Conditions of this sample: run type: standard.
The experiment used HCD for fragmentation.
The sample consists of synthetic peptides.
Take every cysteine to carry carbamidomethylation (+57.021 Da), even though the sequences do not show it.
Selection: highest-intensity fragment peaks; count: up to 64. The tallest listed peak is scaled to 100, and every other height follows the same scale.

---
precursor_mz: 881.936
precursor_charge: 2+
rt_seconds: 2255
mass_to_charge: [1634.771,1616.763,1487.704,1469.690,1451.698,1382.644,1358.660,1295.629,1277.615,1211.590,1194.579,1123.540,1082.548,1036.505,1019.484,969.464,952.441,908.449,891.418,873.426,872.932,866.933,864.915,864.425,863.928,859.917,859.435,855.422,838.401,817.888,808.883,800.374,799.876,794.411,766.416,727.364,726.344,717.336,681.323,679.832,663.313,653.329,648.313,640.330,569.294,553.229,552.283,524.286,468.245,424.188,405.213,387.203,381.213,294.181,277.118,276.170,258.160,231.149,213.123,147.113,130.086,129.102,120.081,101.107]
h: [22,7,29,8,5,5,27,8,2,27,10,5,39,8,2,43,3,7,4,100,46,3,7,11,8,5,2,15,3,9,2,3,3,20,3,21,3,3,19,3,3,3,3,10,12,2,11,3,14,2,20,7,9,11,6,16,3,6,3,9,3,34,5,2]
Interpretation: KFEFELNQSATSSFK (confidence 0.99)
Mods: none
Formula: C80H119N19O26
Explained intensity: 92%
Measured neutral mass: 1761.857 Da
Peak labels:
- a1, 101.107
- immonium F, 120.081
- y1-H2O, 129.102
- y1-NH3, 130.086
- y1, 147.113
- b2-H2O, 258.160
- b2, 276.170
- internal-FE, 277.118
- y2, 294.181
- y3, 381.213
- b3-H2O, 387.203
- b3, 405.213
- internal-FEF, 424.188
- y4, 468.245
- a4, 524.286
- b4, 552.283
- internal-FEFE, 553.229
- y5, 569.294
- y6, 640.330
- b11^2, 648.313
- a5, 653.329
- b5-H2O, 663.313
- y12^2, 679.832
- b5, 681.323
- b13-H2O^2, 726.344
- y7, 727.364
- a6, 766.416
- b6, 794.411
- b14-H2O^2, 799.876
- b14-NH3^2, 800.374
- b14^2, 808.883
- y14^2, 817.888
- y8-NH3, 838.401
- y8, 855.422
- prec-H2O^2, 872.932
- prec-NH3^2, 873.426
- b7-NH3, 891.418
- b7, 908.449
- y9-NH3, 952.441
- y9, 969.464
- b8-NH3, 1019.484
- b8, 1036.505
- y10, 1082.548
- b9, 1123.540
- b10, 1194.579
- y11, 1211.590
- b11-H2O, 1277.615
- b11, 1295.629
- y12, 1358.660
- b13, 1469.690
- y13, 1487.704
- b14, 1616.763
- y14, 1634.771